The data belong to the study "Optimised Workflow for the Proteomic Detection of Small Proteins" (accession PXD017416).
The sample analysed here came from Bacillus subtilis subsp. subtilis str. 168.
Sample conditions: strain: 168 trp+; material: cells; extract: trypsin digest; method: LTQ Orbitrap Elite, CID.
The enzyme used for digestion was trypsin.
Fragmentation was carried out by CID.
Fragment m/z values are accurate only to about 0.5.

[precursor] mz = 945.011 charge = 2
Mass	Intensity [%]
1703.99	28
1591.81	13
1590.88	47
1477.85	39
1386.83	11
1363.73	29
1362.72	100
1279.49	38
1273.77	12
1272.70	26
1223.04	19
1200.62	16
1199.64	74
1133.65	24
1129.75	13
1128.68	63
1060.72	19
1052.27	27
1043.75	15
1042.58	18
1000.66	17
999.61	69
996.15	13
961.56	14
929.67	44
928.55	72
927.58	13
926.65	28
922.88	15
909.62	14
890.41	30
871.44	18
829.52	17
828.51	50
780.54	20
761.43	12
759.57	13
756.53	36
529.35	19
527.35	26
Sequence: [+57.0215]-KLLDYAEAGDNIGALLR
Conf.: 85%
Could also be: K[+57.0215]LLDYAEAGDNIGALLR (5%)
The fragments leave the site open.
Molecular formula: C83H137N23O27
Calculated mass: 1888.0054 Da
Matched intensity: 69%
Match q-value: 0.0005
Precursor neutral mass: 1888.007 Da
Peak identities for the leading candidate:
1362.72 y13
1199.64 y12
928.55 y9
999.61 y10
1128.68 y11
1590.88 y15
929.67 y9 isotope
1477.85 y14
756.53 y7
890.41 b7
1363.73 y13 isotope
1703.99 y16
527.35 b4
1133.65 b10
529.35 y5
871.44 y8
1000.66 y10 isotope
1200.62 y12 isotope
961.56 b8
1129.75 y11 isotope
1591.81 y15 isotope
761.43 b6